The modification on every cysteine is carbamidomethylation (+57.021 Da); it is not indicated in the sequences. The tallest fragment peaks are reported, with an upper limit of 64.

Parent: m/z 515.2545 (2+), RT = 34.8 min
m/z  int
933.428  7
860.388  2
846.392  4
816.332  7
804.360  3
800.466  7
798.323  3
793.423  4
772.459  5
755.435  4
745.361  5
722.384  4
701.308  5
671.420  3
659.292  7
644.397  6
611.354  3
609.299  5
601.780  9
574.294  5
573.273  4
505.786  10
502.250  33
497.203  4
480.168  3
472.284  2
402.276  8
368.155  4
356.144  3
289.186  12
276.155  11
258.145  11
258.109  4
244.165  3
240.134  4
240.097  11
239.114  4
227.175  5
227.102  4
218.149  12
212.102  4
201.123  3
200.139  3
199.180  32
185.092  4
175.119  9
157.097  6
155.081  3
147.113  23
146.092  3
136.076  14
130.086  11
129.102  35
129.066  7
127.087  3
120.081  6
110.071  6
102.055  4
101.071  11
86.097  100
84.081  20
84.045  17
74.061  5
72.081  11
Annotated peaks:
m/z 147.113: y1
m/z 218.149: y2
m/z 289.186: y3
m/z 240.097: b2
m/z 368.155: b3
m/z 497.203: b4
m/z 129.102: y1-H2O
m/z 130.086: y1-NH3
m/z 200.139: y2-H2O
m/z 201.123: y2-NH3
m/z 480.168: b4-NH3
m/z 84.045: a1
m/z 212.102: a2
m/z 84.081: K-NH3 immonium
m/z 86.097: L/I immonium
m/z 101.071: Q immonium
m/z 102.055: E immonium
Best match: (-17.03)-QQQEMLAAK (0.99)
Monoisotopic mass: 1028.4961 Da
Precursor error: -1.6 ppm
Explained intensity: 47%
Protein: Histone deacetylase 5 (Hdac5, Q9Z2V6)
Protein's organism: Mus musculus
Observed mass: 1028.494 Da
Stretches of unproven order: Q1-Q2, M5-L6

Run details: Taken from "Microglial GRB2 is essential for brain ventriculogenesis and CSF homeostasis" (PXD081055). Sample: Mus musculus. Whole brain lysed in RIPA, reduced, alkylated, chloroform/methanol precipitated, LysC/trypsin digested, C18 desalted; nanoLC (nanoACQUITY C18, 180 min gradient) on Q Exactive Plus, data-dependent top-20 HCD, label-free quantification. Sample details: material: whole brain; genotype: wild type (Grb2 fl/fl control). The protease used was trypsin. Fragmentation: HCD; instrument: Q Exactive Plus.